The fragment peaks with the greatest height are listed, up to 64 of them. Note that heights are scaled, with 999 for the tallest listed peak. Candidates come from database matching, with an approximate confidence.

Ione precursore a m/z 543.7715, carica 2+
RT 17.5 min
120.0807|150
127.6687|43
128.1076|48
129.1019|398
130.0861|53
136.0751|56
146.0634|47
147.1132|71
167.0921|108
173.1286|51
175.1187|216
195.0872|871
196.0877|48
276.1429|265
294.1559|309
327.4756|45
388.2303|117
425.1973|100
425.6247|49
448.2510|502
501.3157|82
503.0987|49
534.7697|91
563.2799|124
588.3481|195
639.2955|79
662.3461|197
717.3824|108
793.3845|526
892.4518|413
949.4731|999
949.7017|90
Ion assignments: 167.0921 (a2), 175.1187 (y1), 195.0872 (b2), 276.1429 (b3-18), 294.1559 (b3), 425.1973 (b4), 448.2510 (y4), 534.7697 (prec-18^2), 563.2799 (y5), 639.2955 (b6), 662.3461 (y6), 793.3845 (y7), 892.4518 (y8), 949.4731 (y9)
Potential peptides:
- HGVMVDATTR (99%)
Formula: C44H75N15O15S
Calculated monoisotopic mass: 1085.5288 Da
Intensity explained: 74%
Cleavages seen: 7 of 9
Residues the ladder does not order: A7-T9

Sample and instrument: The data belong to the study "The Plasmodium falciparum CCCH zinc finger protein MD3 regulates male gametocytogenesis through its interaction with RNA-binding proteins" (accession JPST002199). Sample details: organism: Plasmodium falciparum. Cleavage enzyme: trypsin. The data were collected using HCD fragmentation.